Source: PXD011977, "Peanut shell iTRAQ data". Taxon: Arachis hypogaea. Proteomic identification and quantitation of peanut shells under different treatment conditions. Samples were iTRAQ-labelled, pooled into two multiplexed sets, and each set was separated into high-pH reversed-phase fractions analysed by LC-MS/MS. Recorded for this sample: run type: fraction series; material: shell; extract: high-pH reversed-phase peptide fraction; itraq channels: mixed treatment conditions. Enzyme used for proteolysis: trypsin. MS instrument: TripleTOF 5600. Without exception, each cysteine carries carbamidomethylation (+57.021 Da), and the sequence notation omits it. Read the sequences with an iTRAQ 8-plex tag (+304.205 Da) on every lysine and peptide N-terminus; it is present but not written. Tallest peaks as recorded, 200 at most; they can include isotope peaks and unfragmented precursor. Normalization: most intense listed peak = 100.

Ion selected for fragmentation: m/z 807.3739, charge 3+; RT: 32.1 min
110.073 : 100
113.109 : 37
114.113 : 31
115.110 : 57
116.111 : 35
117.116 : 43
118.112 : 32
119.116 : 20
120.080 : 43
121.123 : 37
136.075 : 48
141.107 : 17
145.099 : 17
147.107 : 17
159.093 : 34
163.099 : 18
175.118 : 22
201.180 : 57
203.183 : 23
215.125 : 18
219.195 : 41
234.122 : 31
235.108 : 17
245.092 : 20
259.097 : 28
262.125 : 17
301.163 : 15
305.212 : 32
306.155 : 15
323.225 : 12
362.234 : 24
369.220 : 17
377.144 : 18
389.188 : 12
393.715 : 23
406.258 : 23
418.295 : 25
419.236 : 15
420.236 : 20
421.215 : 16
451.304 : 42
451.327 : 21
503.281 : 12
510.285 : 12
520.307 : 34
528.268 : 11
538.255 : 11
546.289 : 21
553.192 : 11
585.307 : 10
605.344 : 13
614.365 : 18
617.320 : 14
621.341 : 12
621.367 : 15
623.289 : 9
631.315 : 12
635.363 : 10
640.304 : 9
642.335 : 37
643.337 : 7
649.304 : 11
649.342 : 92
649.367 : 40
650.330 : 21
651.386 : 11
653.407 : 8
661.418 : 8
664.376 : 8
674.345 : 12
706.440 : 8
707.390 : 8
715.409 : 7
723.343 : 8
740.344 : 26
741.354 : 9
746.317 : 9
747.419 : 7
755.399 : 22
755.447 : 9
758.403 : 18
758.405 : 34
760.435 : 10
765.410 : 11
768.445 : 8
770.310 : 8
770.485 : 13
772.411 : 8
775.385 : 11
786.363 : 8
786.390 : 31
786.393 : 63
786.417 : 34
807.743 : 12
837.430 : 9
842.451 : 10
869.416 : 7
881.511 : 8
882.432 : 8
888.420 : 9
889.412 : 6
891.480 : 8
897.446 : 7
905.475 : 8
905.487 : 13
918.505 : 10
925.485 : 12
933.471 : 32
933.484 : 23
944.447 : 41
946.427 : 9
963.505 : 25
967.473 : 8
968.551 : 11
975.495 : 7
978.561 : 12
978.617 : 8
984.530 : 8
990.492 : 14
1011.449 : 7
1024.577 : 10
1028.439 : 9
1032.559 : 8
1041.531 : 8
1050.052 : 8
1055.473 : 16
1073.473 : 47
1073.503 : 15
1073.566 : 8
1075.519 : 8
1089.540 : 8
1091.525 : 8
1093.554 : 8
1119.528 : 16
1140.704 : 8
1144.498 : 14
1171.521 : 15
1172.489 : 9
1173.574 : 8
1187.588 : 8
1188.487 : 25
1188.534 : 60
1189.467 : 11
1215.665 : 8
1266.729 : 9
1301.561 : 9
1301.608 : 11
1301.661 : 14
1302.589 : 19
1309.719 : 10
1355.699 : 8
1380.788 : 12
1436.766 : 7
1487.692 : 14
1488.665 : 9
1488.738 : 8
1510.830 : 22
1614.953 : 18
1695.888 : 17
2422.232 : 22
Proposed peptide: TNEHFWLN(deam)EGFTTYAER (99%)
PTMs: deamidation on N8 | Formula: C103[13C]7H154N27[15N]O34 | Calculated monoisotopic mass: 2419.1387 Da | Mass error: -16.0 ppm | Matched intensity: 37% | Cleavages seen: 12 of 16
Peak labels:
| m/z | ion |
|---|---|
| 110.073 | imm(H) |
| 649.342 | b3 |
| 1188.534 | y10 |
| 115.110 | reporter |
| 136.075 | imm(Y) |
| 117.116 | reporter |
| 944.447 | y8 |
| 113.109 | reporter |
| 116.111 | reporter |
| 159.093 | imm(W) |
| 786.417 | b4 |
| 758.405 | a4 |
| 520.307 | b2 |
| 118.112 | reporter |
| 305.212 | tag ion |
| 933.471 | b5 |
| 114.113 | reporter |
| 740.344 | y6 |
| 393.715 | b4^2 |
| 406.258 | b1 |
| 175.118 | y1 |
| 119.116 | reporter |
| 1119.528 | b6 |
| 1055.473 | y9-18 |
| 1073.503 | y9 |
| 1171.521 | y10-17 |
| 1487.692 | y12 |
| 631.315 | b3-18 |
| 674.345 | b8^2 |
| 503.281 | b2-17 |
| 621.341 | a3 |
| 1301.608 | y11 |
| 538.255 | y4 |
| 741.354 | y6 M+1 |
| 723.343 | y6-17 |
| 882.432 | b12-18^2 |
| 905.475 | a5 |
| 869.416 | y7-18 |